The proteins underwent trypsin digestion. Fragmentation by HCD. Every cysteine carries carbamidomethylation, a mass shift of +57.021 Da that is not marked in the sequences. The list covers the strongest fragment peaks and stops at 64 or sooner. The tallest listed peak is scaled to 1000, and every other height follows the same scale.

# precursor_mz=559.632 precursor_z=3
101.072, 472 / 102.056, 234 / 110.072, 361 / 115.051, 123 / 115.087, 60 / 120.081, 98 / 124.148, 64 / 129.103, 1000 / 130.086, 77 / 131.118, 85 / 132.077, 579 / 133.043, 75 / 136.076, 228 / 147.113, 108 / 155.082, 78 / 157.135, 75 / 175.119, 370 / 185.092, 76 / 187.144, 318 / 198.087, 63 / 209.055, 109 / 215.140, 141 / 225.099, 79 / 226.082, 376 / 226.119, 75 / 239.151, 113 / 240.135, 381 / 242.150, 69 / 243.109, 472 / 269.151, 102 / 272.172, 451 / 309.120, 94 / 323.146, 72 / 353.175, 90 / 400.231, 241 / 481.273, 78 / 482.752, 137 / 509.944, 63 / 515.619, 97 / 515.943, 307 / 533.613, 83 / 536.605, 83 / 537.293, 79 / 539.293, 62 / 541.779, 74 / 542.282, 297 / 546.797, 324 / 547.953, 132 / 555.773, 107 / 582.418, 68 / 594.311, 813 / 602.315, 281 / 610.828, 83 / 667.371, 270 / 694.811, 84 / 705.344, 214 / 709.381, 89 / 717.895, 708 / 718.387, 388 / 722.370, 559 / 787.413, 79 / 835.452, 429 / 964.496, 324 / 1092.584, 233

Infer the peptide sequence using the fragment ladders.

The uncharged mass of the precursor at m/z 559.632 (3+) is 1675.874 Da.

Beginning at water plus a proton (19.018), read the y ions from the C-terminus:
y1 175.119: +156.101 = R
y2 272.172: +97.053 = P
y3 400.231: +128.059 = Q
y4 537.293: +137.062 = H
y5 594.311: +57.018 = G
y6 722.370: +128.059 = Q
y7 835.452: +113.082 = L/I
y8 964.496: +129.044 = E
y9 1092.584: +128.088 = K
Between the last y ion and the whole peptide (MH+): 584.30 = a gap that this step does not resolve

From these steps alone: {584.30}KELQGHQPR. Any L could be I.

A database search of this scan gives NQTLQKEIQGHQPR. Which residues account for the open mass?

584.30 Da is NQTLQ, whose residues add up to 584.292.
Peptide mass: 1675.875 Da (calculated).

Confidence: 99%
Fragment matches:
mz,ion
101.072,Imm-Q
102.056,Imm-E
110.072,Imm-H
175.119,y1+
187.144,int(TL-CO)
215.140,int(TL)
225.099,b2-H2O+
226.082,b2-NH3+
226.119,int(QP)
242.150,int(LQ)
243.109,b2+
269.151,y4++
272.172,y2+
323.146,int(QGH)
353.175,y6-NH3++
400.231,y3+
482.752,y8++
537.293,y4+
546.797,y9++
594.311,y5+
602.315,y10-NH3++
610.828,y10++
667.371,y11++
705.344,y6-NH3+
709.381,y12-NH3++
717.895,y12++
722.370,y6+
835.452,y7+
964.496,y8+
1092.584,y9+